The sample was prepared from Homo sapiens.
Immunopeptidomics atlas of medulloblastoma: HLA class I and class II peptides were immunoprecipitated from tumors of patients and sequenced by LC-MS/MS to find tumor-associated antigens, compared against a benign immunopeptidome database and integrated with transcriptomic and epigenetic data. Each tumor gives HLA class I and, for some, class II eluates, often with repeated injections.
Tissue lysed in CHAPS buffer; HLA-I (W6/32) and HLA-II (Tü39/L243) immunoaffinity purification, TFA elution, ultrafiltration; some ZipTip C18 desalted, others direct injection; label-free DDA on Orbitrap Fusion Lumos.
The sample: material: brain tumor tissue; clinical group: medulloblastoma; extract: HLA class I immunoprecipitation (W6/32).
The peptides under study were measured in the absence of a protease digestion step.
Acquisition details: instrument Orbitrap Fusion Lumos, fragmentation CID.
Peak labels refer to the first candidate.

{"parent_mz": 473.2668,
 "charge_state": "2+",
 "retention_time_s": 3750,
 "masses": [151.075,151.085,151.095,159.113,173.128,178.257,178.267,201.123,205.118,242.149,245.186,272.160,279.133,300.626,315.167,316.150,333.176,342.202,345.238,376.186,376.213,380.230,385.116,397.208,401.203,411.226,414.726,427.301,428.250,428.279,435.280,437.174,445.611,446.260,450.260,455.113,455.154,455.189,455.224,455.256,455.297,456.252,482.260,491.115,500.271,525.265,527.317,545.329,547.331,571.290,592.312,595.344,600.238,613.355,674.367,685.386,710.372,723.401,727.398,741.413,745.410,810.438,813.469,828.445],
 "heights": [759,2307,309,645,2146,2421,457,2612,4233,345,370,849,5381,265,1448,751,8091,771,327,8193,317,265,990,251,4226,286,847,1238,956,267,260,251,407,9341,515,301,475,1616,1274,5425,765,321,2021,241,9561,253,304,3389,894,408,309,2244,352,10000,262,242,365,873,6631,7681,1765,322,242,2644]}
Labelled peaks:
ion	m/z
b6	613.355
b5	500.271
y4	446.260
y3	333.176
b7	741.413
y7-18	727.398
y2	205.118
b4	401.203
y5	545.329
b8	828.445
b2	201.123
b6-18	595.344
a2	173.128
b5-18	482.260
y7	745.410
y3-18	315.167
y4-18	428.250
b7-18	723.401
b3	272.160
internal EVI	342.202
y3-17	316.150
internal IQ	242.149
b8-18	810.438
y5-18	527.317
y6	674.367
Assignment: TVAEVIQSV
Posterior probability: 99%
Competing matches: none found
Modifications: none
Calculated mass: 944.5179 Da
Precursor neutral mass: 944.519 Da